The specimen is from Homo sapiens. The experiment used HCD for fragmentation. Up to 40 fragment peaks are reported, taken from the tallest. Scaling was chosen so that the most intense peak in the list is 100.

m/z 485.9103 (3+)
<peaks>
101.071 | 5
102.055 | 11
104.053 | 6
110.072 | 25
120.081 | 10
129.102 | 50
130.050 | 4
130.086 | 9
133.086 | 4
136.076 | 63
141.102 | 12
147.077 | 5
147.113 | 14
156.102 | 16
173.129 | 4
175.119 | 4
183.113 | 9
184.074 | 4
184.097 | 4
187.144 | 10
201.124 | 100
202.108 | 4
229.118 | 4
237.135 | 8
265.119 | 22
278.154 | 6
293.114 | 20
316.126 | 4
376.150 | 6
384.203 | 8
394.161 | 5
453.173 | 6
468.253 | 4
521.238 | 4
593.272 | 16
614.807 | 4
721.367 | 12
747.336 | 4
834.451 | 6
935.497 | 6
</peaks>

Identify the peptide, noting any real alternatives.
{"DIYETLKSNNMK": "secure"}

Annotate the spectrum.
[(102.055, "imm. E"), (104.053, "imm. M"), (129.102, "y1-H2O"), (130.086, "y1-NH3"), (136.076, "imm. Y"), (147.113, "y1"), (201.124, "a2"), (229.118, "b2"), (265.119, "YE-CO internal"), (278.154, "y2"), (293.114, "YE internal"), (316.126, "SNN internal"), (376.150, "YET-H2O internal"), (394.161, "YET internal"), (468.253, "y8++"), (593.272, "y5"), (721.367, "y6"), (834.451, "y7"), (935.497, "y8")]